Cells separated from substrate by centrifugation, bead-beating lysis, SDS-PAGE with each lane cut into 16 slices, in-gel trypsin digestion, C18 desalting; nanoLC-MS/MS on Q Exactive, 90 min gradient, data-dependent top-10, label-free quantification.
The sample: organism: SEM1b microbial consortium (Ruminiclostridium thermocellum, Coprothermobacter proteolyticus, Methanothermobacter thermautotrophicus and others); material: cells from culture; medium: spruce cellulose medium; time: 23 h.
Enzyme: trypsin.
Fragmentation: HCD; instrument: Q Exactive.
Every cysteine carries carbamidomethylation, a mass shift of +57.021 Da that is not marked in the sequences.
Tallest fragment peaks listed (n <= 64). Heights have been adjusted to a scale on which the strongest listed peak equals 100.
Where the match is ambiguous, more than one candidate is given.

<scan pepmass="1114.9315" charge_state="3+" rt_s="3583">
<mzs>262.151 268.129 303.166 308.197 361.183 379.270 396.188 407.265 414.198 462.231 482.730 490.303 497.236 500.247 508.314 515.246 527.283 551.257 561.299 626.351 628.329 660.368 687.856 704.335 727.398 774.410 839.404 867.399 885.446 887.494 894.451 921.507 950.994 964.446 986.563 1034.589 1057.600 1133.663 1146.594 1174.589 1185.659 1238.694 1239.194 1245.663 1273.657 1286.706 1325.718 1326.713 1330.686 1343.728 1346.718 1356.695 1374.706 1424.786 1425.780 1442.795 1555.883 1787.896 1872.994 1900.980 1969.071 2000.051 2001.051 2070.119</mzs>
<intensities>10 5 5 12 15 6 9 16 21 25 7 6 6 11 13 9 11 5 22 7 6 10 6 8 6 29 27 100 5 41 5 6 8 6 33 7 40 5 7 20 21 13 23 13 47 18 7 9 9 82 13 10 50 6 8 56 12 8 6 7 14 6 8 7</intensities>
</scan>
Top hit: VREDFGYPPLVTPTSQIVGTQAVLNVVTGER
Match probability: 0.99
Molecular formula: C149H240N40O47; Monoisotopic mass: 3341.7620 Da; Precursor mass error: +3.2 ppm; Intensity explained: 91%; Backbone bonds with an ion: 20 of 30; Protein match: Conserved carboxylase region (Cthe_0701, A3DDA7); Precursor neutral mass: 3341.773 Da
Assigned peaks: 308.197 [internal PPL], 361.183 [y3], 407.265 [internal PPLV], 414.198 [internal PTSQ], 462.231 [y4], 482.730 [b8^2], 500.247 [b4], 508.314 [internal PPLVT], 527.283 [internal PTSQI], 561.299 [y5], 626.351 [internal PTSQIV], 628.329 [b11-H2O^2], 660.368 [y6], 687.856 [b12^2], 704.335 [b6], 774.410 [y7], 839.404 [a7], 867.399 [b7], 885.446 [b16-H2O^2], 887.494 [y8], 894.451 [b16^2], 950.994 [b17^2], 964.446 [b8], 986.563 [y9], 1057.600 [y10], 1146.594 [a10], 1174.589 [b10], 1185.659 [y11], 1238.694 [y24^2], 1239.194 [y24^2 isotope], 1245.663 [a11], 1273.657 [b11], 1286.706 [y12], 1325.718 [y13-H2O], 1326.713 [y13-NH3], 1343.728 [y13], 1346.718 [a12], 1356.695 [b12-H2O], 1374.706 [b12], 1424.786 [y14-H2O], 1425.780 [y14-NH3], 1442.795 [y14], 1555.883 [y15], 1787.896 [b16], 1872.994 [a17], 1900.980 [b17], 1969.071 [y19], 2000.051 [b18], 2001.051 [b18 isotope], 2070.119 [y20]